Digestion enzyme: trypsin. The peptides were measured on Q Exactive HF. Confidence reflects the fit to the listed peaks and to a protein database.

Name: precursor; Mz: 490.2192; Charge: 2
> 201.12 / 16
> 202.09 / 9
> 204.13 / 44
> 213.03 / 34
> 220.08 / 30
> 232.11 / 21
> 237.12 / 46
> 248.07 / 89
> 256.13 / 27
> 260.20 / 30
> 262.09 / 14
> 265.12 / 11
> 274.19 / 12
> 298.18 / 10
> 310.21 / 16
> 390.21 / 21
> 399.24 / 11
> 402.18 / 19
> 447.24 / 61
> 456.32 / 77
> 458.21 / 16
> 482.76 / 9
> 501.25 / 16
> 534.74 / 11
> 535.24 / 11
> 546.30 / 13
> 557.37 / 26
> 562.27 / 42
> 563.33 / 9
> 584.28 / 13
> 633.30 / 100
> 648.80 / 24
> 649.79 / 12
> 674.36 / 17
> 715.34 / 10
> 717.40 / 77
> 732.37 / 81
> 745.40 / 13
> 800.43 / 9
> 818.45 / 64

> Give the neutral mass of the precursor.
From (m/z − 1.00728) × 2 we get 978.424 Da.

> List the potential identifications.
1) SC(cam)VAN(deam)GWGK: near certain, 99%

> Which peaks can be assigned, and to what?
204.13 y2 | 220.08 a2 | 248.07 b2 | 390.21 y3 | 447.24 y4 | 562.27 y5 | 633.30 y6 | 715.34 y7-NH3 | 732.37 y7